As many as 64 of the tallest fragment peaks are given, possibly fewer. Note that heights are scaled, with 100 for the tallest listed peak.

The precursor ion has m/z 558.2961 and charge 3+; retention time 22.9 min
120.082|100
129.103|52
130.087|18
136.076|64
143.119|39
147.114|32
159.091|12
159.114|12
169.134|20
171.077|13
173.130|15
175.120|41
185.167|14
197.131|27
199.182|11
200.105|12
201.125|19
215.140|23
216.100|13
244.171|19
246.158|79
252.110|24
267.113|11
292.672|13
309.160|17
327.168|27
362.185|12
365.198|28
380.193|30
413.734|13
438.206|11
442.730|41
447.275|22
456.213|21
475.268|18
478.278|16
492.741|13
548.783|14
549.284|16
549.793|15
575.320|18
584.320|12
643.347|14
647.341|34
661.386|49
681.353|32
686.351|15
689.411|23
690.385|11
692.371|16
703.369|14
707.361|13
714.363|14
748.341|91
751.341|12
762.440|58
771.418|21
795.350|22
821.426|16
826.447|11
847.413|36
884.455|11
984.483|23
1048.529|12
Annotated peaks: {"748.34": "y6", "246.16": "y2", "175.12": "y1", "847.41": "y7", "647.34": "y11++", "380.19": "b3", "984.48": "y8", "215.14": "a2", "689.41": "b6", "447.28": "int HPVL", "549.28": "y9++", "714.36": "b12++", "413.73": "b7++", "492.74": "y8++", "707.36": "y12-NH3++", "159.09": "Imm-W", "362.19": "b3-H2O"}
Proposed peptides:
1. LEHPVLHVSWNDAR (0.99)
Matched intensity: 31%; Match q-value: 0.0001; Precursor neutral mass: 1671.866 Da; Order not fixed by the main ion series: L1-H3, P4-V5, S9-D12

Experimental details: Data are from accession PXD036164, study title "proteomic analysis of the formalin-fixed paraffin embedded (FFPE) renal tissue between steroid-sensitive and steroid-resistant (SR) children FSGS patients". The sample was sourced from Homo sapiens. Digested with trypsin. Setup: Q Exactive HF, HCD.